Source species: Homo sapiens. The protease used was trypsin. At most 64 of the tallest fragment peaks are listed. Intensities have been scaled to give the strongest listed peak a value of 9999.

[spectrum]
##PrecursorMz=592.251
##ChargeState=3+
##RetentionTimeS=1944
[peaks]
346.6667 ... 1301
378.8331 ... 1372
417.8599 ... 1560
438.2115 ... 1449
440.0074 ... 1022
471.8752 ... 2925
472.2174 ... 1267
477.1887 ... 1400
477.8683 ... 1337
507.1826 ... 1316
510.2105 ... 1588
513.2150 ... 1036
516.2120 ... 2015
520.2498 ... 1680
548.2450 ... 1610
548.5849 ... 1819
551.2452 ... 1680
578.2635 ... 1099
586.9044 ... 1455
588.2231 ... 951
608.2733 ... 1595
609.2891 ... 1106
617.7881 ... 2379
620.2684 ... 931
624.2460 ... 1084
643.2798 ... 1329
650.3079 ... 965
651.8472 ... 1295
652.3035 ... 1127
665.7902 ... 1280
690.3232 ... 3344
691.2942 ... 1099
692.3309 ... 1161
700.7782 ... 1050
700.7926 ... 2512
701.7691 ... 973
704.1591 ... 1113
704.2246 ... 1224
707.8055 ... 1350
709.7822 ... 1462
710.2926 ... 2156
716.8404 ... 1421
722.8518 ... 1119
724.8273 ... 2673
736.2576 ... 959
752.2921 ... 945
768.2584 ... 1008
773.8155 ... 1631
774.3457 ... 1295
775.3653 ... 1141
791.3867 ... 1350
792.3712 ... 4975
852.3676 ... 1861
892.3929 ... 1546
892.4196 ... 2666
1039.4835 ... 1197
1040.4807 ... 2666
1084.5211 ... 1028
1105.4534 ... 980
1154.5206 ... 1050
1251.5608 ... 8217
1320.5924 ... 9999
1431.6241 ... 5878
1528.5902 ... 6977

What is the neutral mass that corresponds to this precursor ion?
1773.731 Da, which is the difference m/z − 1.00728 multiplied by 3.

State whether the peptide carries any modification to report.
Yes, phosphorylation on S4.

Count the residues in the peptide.
It has 15 residues.

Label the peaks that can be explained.
690.3232: y6; 892.4196: y8 +TT; 1039.4835: y9 +F; 520.2498: y9++; 1154.5206: y10 +D; 1251.5608: y11 +P; 709.7822: y12++ +S[+79.9663]; 773.8155: y13++ +Q; 516.2120: y13+++; 736.2576: b6; 774.3457: y7-NH3; 1320.5924: y12-H3PO4; 700.7782: y12-H2O++; 1528.5902: y13-H2O; 724.8273: y13-H3PO4++

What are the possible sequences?
DLQS[+79.9663]PDFTTGFHSDK (almost certain, 99%)